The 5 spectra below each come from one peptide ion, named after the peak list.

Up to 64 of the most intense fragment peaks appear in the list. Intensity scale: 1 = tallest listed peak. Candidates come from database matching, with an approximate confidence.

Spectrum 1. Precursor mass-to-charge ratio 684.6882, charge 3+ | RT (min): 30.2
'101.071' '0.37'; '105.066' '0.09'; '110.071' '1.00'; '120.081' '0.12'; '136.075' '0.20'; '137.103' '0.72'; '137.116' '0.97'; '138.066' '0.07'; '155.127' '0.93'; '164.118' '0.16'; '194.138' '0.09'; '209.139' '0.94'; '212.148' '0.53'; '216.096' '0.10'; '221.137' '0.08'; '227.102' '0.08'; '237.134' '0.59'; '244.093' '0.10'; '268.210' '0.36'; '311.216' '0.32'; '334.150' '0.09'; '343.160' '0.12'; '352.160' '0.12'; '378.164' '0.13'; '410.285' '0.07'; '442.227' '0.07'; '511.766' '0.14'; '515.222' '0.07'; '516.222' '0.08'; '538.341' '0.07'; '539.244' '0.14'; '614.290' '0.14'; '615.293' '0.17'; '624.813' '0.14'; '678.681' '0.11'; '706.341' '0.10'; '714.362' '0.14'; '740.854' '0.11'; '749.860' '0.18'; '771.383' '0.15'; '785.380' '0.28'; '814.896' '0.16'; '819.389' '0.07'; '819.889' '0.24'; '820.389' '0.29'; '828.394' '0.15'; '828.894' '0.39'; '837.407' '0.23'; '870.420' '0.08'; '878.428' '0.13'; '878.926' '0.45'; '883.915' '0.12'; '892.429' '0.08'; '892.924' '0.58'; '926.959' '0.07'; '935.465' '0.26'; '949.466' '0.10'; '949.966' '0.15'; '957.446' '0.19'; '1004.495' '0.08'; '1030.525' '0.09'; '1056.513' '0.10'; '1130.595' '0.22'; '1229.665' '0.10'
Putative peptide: NR[Label:13C(6)15N(4)]EELGFR[Label:13C(6)15N(4)]PEYSASQLK[Label:13C(6)15N(2)], near certain
Peak identities:
'101.071' '0.37' <immonium Q>; '105.066' '0.09' <?>; '110.071' '1.00' <?>; '120.081' '0.12' <immonium F>; '136.075' '0.20' <immonium Y>; '137.103' '0.72' <?>; '137.116' '0.97' <y1-H2O>; '138.066' '0.07' <?>; '155.127' '0.93' <y1>; '164.118' '0.16' <?>; '194.138' '0.09' <?>; '209.139' '0.94' <?>; '212.148' '0.53' <?>; '216.096' '0.10' <?>; '221.137' '0.08' <?>; '227.102' '0.08' <?>; '237.134' '0.59' <?>; '244.093' '0.10' <?>; '268.210' '0.36' <y2>; '311.216' '0.32' <?>; '334.150' '0.09' <?>; '343.160' '0.12' <?>; '352.160' '0.12' <?>; '378.164' '0.13' <?>; '410.285' '0.07' <?>; '442.227' '0.07' <?>; '511.766' '0.14' <b8++>; '515.222' '0.07' <?>; '516.222' '0.08' <?>; '538.341' '0.07' <?>; '539.244' '0.14' <b4>; '614.290' '0.14' <?>; '615.293' '0.17' <?>; '624.813' '0.14' <b10++>; '678.681' '0.11' <precursor-H2O+++>; '706.341' '0.10' <b11++>; '714.362' '0.14' <?>; '740.854' '0.11' <b12-H2O++>; '749.860' '0.18' <b12++>; '771.383' '0.15' <?>; '785.380' '0.28' <b13++>; '814.896' '0.16' <?>; '819.389' '0.07' <?>; '819.889' '0.24' <b14-H2O++>; '820.389' '0.29' <b14-NH3++>; '828.394' '0.15' <?>; '828.894' '0.39' <b14++>; '837.407' '0.23' <?>; '870.420' '0.08' <?>; '878.428' '0.13' <?>; '878.926' '0.45' <?>; '883.915' '0.12' <b15-H2O++>; '892.429' '0.08' <?>; '892.924' '0.58' <b15++>; '926.959' '0.07' <?>; '935.465' '0.26' <?>; '949.466' '0.10' <b16++>; '949.966' '0.15' <b16++ isotope>; '957.446' '0.19' <?>; '1004.495' '0.08' <?>; '1030.525' '0.09' <y9>; '1056.513' '0.10' <?>; '1130.595' '0.22' <?>; '1229.665' '0.10' <?>

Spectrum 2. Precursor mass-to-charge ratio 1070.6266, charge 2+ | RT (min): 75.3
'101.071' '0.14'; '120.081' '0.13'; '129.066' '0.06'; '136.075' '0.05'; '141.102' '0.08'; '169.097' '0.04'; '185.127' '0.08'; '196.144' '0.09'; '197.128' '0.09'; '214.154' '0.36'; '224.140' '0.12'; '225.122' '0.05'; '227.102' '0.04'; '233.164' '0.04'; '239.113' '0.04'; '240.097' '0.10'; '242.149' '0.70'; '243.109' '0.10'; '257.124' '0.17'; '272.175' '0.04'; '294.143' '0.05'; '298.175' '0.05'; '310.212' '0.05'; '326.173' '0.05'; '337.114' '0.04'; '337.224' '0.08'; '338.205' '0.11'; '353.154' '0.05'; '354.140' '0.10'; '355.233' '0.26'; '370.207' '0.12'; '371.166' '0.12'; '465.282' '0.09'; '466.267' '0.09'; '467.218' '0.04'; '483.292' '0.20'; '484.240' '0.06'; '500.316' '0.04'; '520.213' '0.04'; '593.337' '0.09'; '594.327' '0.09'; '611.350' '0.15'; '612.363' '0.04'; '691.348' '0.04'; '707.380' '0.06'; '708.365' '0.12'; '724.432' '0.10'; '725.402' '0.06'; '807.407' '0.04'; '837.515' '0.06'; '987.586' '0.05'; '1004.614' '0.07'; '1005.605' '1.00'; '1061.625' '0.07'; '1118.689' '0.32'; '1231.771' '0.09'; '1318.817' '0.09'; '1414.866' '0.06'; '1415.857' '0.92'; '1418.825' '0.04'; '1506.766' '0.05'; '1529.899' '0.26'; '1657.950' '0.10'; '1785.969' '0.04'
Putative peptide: QIIQQNPSLLPALLQQIGR[Label:13C(6)15N(4)], very likely
Peak identities:
'101.071' '0.14' <a1>; '120.081' '0.13' <?>; '129.066' '0.06' <?>; '136.075' '0.05' <?>; '141.102' '0.08' <int PA-CO>; '169.097' '0.04' <int PA>; '185.127' '0.08' <y1>; '196.144' '0.09' <?>; '197.128' '0.09' <?>; '214.154' '0.36' <a2>; '224.140' '0.12' <b2-H2O>; '225.122' '0.05' <b2-NH3>; '227.102' '0.04' <?>; '233.164' '0.04' <?>; '239.113' '0.04' <?>; '240.097' '0.10' <?>; '242.149' '0.70' <b2>; '243.109' '0.10' <int QN>; '257.124' '0.17' <int QQ>; '272.175' '0.04' <?>; '294.143' '0.05' <?>; '298.175' '0.05' <int PSL>; '310.212' '0.05' <?>; '326.173' '0.05' <?>; '337.114' '0.04' <?>; '337.224' '0.08' <b3-H2O>; '338.205' '0.11' <b3-NH3>; '353.154' '0.05' <?>; '354.140' '0.10' <?>; '355.233' '0.26' <b3>; '370.207' '0.12' <int IQQ>; '371.166' '0.12' <int QQN>; '465.282' '0.09' <b4-H2O>; '466.267' '0.09' <b4-NH3>; '467.218' '0.04' <?>; '483.292' '0.20' <b4>; '484.240' '0.06' <?>; '500.316' '0.04' <?>; '520.213' '0.04' <?>; '593.337' '0.09' <b5-H2O>; '594.327' '0.09' <b5-NH3>; '611.350' '0.15' <b5>; '612.363' '0.04' <?>; '691.348' '0.04' <?>; '707.380' '0.06' <b6-H2O>; '708.365' '0.12' <b6-NH3>; '724.432' '0.10' <y6>; '725.402' '0.06' <?>; '807.407' '0.04' <?>; '837.515' '0.06' <y7>; '987.586' '0.05' <?>; '1004.614' '0.07' <?>; '1005.605' '1.00' <y9>; '1061.625' '0.07' <precursor-H2O++>; '1118.689' '0.32' <y10>; '1231.771' '0.09' <y11>; '1318.817' '0.09' <?>; '1414.866' '0.06' <?>; '1415.857' '0.92' <y13>; '1418.825' '0.04' <?>; '1506.766' '0.05' <?>; '1529.899' '0.26' <b14>; '1657.950' '0.10' <b15>; '1785.969' '0.04' <?>

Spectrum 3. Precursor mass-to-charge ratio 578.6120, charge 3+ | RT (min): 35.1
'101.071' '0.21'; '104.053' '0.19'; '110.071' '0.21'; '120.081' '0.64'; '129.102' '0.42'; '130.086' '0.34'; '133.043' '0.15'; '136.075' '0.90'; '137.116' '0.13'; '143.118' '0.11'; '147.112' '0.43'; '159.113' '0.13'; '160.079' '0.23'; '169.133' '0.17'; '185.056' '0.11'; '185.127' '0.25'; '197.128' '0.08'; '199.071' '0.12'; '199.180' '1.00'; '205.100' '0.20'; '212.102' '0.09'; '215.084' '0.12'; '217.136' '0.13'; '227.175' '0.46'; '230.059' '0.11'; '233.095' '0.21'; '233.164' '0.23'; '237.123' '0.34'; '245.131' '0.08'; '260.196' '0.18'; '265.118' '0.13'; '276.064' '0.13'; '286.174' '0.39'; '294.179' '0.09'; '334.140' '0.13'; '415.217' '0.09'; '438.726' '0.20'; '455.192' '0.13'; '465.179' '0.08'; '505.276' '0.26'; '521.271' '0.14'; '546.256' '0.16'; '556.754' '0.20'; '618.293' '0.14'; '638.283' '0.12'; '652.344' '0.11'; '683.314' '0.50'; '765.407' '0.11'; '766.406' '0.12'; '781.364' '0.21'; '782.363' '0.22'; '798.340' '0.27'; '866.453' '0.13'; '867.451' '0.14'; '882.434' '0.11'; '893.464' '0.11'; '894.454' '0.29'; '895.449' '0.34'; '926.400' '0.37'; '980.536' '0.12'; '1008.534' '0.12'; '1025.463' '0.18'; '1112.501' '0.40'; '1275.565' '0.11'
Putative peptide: ILMTYSVQDHMETR[Label:13C(6)15N(4)], near certain
Peak identities:
'101.071' '0.21' <immonium Q>; '104.053' '0.19' <immonium M>; '110.071' '0.21' <immonium H>; '120.081' '0.64' <?>; '129.102' '0.42' <?>; '130.086' '0.34' <?>; '133.043' '0.15' <?>; '136.075' '0.90' <immonium Y>; '137.116' '0.13' <?>; '143.118' '0.11' <?>; '147.112' '0.43' <?>; '159.113' '0.13' <?>; '160.079' '0.23' <?>; '169.133' '0.17' <?>; '185.056' '0.11' <?>; '185.127' '0.25' <y1>; '197.128' '0.08' <?>; '199.071' '0.12' <?>; '199.180' '1.00' <a2>; '205.100' '0.20' <int MT-CO>; '212.102' '0.09' <?>; '215.084' '0.12' <int MT-H2O>; '217.136' '0.13' <int LM-CO>; '227.175' '0.46' <b2>; '230.059' '0.11' <?>; '233.095' '0.21' <int MT>; '233.164' '0.23' <?>; '237.123' '0.34' <?>; '245.131' '0.08' <int LM>; '260.196' '0.18' <?>; '265.118' '0.13' <y4-NH3++>; '276.064' '0.13' <?>; '286.174' '0.39' <y2>; '294.179' '0.09' <?>; '334.140' '0.13' <?>; '415.217' '0.09' <y3>; '438.726' '0.20' <?>; '455.192' '0.13' <y7-NH3++>; '465.179' '0.08' <?>; '505.276' '0.26' <?>; '521.271' '0.14' <?>; '546.256' '0.16' <y4>; '556.754' '0.20' <y9++>; '618.293' '0.14' <?>; '638.283' '0.12' <y10++>; '652.344' '0.11' <?>; '683.314' '0.50' <y5>; '765.407' '0.11' <?>; '766.406' '0.12' <?>; '781.364' '0.21' <?>; '782.363' '0.22' <?>; '798.340' '0.27' <y6>; '866.453' '0.13' <?>; '867.451' '0.14' <?>; '882.434' '0.11' <?>; '893.464' '0.11' <?>; '894.454' '0.29' <?>; '895.449' '0.34' <?>; '926.400' '0.37' <y7>; '980.536' '0.12' <?>; '1008.534' '0.12' <?>; '1025.463' '0.18' <y8>; '1112.501' '0.40' <y9>; '1275.565' '0.11' <y10>

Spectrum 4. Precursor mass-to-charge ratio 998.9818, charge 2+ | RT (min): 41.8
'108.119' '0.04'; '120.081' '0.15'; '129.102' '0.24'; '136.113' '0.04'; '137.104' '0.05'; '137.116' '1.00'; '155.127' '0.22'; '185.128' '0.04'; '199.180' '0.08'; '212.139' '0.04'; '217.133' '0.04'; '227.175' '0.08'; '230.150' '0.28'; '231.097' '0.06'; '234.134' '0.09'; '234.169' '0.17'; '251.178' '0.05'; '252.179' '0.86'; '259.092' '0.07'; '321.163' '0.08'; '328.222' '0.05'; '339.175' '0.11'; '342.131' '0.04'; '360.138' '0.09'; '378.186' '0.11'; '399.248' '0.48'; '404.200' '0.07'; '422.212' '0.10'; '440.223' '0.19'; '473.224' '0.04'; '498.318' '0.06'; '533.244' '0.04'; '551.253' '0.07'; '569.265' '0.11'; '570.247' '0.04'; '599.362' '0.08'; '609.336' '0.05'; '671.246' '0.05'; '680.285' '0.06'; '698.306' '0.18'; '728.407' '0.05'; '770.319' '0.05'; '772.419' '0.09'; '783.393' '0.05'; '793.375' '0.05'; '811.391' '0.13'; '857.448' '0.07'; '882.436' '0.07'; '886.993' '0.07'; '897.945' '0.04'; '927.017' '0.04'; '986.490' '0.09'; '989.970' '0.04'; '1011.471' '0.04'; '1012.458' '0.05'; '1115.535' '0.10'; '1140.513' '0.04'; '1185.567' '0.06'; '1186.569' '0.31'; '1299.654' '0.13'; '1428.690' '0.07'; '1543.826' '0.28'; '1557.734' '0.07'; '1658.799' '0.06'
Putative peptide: SDK[Label:13C(6)15N(2)]TEEIAEEEETVFPK[Label:13C(6)15N(2)], near certain
Peak identities:
'108.119' '0.04' <?>; '120.081' '0.15' <immonium F>; '129.102' '0.24' <?>; '136.113' '0.04' <?>; '137.104' '0.05' <?>; '137.116' '1.00' <y1-H2O>; '155.127' '0.22' <y1>; '185.128' '0.04' <int IA>; '199.180' '0.08' <?>; '212.139' '0.04' <?>; '217.133' '0.04' <?>; '227.175' '0.08' <?>; '230.150' '0.28' <?>; '231.097' '0.06' <int TE>; '234.134' '0.09' <?>; '234.169' '0.17' <y2-H2O>; '251.178' '0.05' <?>; '252.179' '0.86' <y2>; '259.092' '0.07' <int EE>; '321.163' '0.08' <b3-H2O>; '328.222' '0.05' <?>; '339.175' '0.11' <b3>; '342.131' '0.04' <int TEE-H2O>; '360.138' '0.09' <int TEE>; '378.186' '0.11' <?>; '399.248' '0.48' <y3>; '404.200' '0.07' <?>; '422.212' '0.10' <b4-H2O>; '440.223' '0.19' <b4>; '473.224' '0.04' <int TEEI>; '498.318' '0.06' <y4>; '533.244' '0.04' <?>; '551.253' '0.07' <b5-H2O>; '569.265' '0.11' <b5>; '570.247' '0.04' <?>; '599.362' '0.08' <y5>; '609.336' '0.05' <?>; '671.246' '0.05' <?>; '680.285' '0.06' <?>; '698.306' '0.18' <b6>; '728.407' '0.05' <y6>; '770.319' '0.05' <?>; '772.419' '0.09' <?>; '783.393' '0.05' <a7>; '793.375' '0.05' <b7-H2O>; '811.391' '0.13' <b7>; '857.448' '0.07' <y7>; '882.436' '0.07' <b8>; '886.993' '0.07' <?>; '897.945' '0.04' <y15++>; '927.017' '0.04' <?>; '986.490' '0.09' <y8>; '989.970' '0.04' <precursor-H2O++>; '1011.471' '0.04' <b9>; '1012.458' '0.05' <?>; '1115.535' '0.10' <y9>; '1140.513' '0.04' <b10>; '1185.567' '0.06' <?>; '1186.569' '0.31' <y10>; '1299.654' '0.13' <y11>; '1428.690' '0.07' <y12>; '1543.826' '0.28' <?>; '1557.734' '0.07' <y13>; '1658.799' '0.06' <y14>

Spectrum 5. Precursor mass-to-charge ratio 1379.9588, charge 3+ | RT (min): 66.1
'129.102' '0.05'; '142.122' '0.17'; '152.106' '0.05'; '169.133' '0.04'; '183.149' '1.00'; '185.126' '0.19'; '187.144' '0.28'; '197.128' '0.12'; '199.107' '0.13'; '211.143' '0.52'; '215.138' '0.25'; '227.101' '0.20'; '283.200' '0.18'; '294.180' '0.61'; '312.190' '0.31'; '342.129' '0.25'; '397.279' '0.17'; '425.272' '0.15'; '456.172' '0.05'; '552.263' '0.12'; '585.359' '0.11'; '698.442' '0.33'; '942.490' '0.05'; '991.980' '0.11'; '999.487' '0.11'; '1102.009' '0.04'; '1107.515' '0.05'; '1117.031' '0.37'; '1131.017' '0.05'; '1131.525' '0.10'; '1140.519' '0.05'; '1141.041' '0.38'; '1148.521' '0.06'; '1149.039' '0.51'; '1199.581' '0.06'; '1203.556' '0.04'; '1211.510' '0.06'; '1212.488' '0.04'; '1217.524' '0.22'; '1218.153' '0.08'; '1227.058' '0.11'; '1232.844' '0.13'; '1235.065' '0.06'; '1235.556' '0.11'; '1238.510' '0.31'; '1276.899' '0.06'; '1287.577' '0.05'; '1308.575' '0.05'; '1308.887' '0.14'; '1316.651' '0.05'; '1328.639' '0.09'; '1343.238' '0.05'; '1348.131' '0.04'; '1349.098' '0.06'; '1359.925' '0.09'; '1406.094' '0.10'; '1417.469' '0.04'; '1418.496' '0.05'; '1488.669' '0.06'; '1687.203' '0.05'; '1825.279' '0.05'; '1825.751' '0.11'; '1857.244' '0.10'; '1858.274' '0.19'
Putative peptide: LTPLPEDNSMNVDQDGDPSDR[Label:13C(6)15N(4)]M[Oxidation]EVQEQEEDISSLIR[Label:13C(6)15N(4)], very likely
Peak identities:
'129.102' '0.05' <?>; '142.122' '0.17' <?>; '152.106' '0.05' <?>; '169.133' '0.04' <?>; '183.149' '1.00' <?>; '185.126' '0.19' <y1>; '187.144' '0.28' <a2>; '197.128' '0.12' <b2-H2O>; '199.107' '0.13' <?>; '211.143' '0.52' <?>; '215.138' '0.25' <b2>; '227.101' '0.20' <?>; '283.200' '0.18' <?>; '294.180' '0.61' <b3-H2O>; '312.190' '0.31' <b3>; '342.129' '0.25' <int PED>; '397.279' '0.17' <a4>; '425.272' '0.15' <b4>; '456.172' '0.05' <int PEDN>; '552.263' '0.12' <int PLPED>; '585.359' '0.11' <y5>; '698.442' '0.33' <y6>; '942.490' '0.05' <?>; '991.980' '0.11' <?>; '999.487' '0.11' <y16++>; '1102.009' '0.04' <?>; '1107.515' '0.05' <?>; '1117.031' '0.37' <?>; '1131.017' '0.05' <?>; '1131.525' '0.10' <?>; '1140.519' '0.05' <y19-NH3++>; '1141.041' '0.38' <?>; '1148.521' '0.06' <?>; '1149.039' '0.51' <y19++>; '1199.581' '0.06' <?>; '1203.556' '0.04' <?>; '1211.510' '0.06' <?>; '1212.488' '0.04' <?>; '1217.524' '0.22' <?>; '1218.153' '0.08' <?>; '1227.058' '0.11' <?>; '1232.844' '0.13' <?>; '1235.065' '0.06' <y21++>; '1235.556' '0.11' <y21++ isotope>; '1238.510' '0.31' <?>; '1276.899' '0.06' <?>; '1287.577' '0.05' <?>; '1308.575' '0.05' <y34+++>; '1308.887' '0.14' <?>; '1316.651' '0.05' <?>; '1328.639' '0.09' <y11>; '1343.238' '0.05' <?>; '1348.131' '0.04' <?>; '1349.098' '0.06' <?>; '1359.925' '0.09' <?>; '1406.094' '0.10' <?>; '1417.469' '0.04' <?>; '1418.496' '0.05' <?>; '1488.669' '0.06' <?>; '1687.203' '0.05' <?>; '1825.279' '0.05' <?>; '1825.751' '0.11' <?>; '1857.244' '0.10' <?>; '1858.274' '0.19' <?>

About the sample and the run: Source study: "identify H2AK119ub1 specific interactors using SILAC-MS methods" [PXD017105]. The sample derives from Homo sapiens. Experimental condition: strain: HEK293T; material: nuclear extract pull-down; extract: mononucleosome pull-down, in-gel digest; bait: H2AK119ub1 mononucleosome and unmodified H2A mononucleosome mixed. Protease for the digest: trypsin. MS/MS on Q Exactive, fragmentation by HCD.